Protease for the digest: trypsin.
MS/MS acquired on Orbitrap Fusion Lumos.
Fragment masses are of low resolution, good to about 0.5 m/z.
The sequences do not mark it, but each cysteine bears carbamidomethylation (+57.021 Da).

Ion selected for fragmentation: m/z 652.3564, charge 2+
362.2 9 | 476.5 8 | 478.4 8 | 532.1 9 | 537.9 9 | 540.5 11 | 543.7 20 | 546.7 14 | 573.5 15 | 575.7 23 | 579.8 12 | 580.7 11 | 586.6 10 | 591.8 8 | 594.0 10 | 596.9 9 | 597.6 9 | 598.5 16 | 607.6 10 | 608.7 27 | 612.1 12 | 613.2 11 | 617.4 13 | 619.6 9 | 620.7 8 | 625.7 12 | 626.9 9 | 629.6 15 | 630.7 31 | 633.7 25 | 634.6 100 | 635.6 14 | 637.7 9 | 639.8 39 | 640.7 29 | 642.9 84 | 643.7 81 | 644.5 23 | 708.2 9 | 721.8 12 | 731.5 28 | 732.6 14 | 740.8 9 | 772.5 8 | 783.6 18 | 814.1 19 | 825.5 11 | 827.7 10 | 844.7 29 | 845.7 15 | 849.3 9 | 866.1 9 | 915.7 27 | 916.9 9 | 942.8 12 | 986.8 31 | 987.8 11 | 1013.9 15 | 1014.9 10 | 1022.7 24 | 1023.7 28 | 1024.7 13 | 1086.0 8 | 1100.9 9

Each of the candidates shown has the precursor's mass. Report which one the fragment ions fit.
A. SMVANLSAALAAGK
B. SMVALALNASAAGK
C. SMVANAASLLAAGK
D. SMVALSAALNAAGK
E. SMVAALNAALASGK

Selected: E, SMVAALNAALASGK. Match counts for b and y ions: 7 for A, 8 for B, 8 for C, 10 for D and 14 for E.

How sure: secure
Peak annotations: y12 2+ at 543.7; b6 at 573.5; parent-H2O 2+ at 642.9; y8 at 731.5; y8 13C at 732.6; y9 at 844.7; y9 13C at 845.7; y10 at 915.7; y10 13C at 916.9; y11 at 986.8; y11 13C at 987.8; y12 at 1086.0